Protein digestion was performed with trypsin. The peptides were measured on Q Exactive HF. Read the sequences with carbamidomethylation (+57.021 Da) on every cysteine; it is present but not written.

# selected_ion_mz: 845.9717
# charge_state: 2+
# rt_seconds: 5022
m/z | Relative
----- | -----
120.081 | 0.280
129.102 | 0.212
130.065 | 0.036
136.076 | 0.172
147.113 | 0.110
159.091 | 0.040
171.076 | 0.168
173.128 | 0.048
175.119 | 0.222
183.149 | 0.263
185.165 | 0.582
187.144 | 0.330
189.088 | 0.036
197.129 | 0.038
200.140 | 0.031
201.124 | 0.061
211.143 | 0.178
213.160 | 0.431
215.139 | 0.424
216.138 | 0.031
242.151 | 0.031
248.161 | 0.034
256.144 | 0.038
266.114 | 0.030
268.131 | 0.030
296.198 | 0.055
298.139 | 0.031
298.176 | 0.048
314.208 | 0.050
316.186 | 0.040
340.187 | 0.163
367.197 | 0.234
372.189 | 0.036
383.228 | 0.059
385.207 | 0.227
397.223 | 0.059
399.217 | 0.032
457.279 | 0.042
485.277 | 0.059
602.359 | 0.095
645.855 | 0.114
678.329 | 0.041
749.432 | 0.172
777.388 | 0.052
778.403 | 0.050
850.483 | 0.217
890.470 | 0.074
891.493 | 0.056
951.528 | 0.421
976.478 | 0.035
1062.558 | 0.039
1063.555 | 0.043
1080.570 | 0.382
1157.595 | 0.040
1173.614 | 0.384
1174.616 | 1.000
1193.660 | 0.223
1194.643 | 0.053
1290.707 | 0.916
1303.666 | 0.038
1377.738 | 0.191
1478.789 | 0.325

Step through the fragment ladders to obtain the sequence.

The precursor sits at m/z 845.9717 with charge 2+, so the neutral mass is 1689.929 Da.

y ions: C-terminus first, starting mass water plus a proton (19.018):
y1 175.119: +156.101 = R
y? 602.359: +427.240 = a stretch that the mass alone does not identify
y? 749.432: +147.073 = F
y? 850.483: +101.051 = T
y? 951.528: +101.045 = T
y? 1080.570: +129.042 = E
y? 1193.660: +113.090 = L/I
y? 1290.707: +97.047 = P
y? 1377.738: +87.031 = S
y? 1478.789: +101.051 = T
Delta (MH+ - last y): 212.15 = possibly L/I + V

b series, reading in from the N-terminus, initial value a proton (1.007):
b2 213.160: +212.153 = possibly L/I + V
b3 314.208: +101.048 = T

What the steps support is <212.153>TSPLETTF<427.240>R; they leave the rest open. L is written for L/I.

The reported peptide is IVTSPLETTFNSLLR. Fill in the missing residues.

212.153 = IV (calculated 212.152)
427.240 = NSLL (calculated 427.243)
The peptide's calculated mass is 1689.930 Da.

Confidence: 99%
Peaks accounted for:
y11	1290.707
a2	185.165
b2	213.160
y8	951.528
y9	1080.570
y13	1478.789
immonium F	120.081
PL-CO internal	183.149
VTSP internal	385.207
y10	1193.660
y1	175.119
y7	850.483
y12	1377.738
PL internal	211.143
y6	749.432
TS-H2O internal	171.076
PLE internal	340.187
y11(2+)	645.855
y5	602.359
VT internal	201.124
b4-H2O	383.228
b3-H2O	296.198
b3	314.208
VT-CO internal	173.128
SPL internal	298.176
y9-H2O+i	1063.555
y9-H2O	1062.558
TS internal	189.088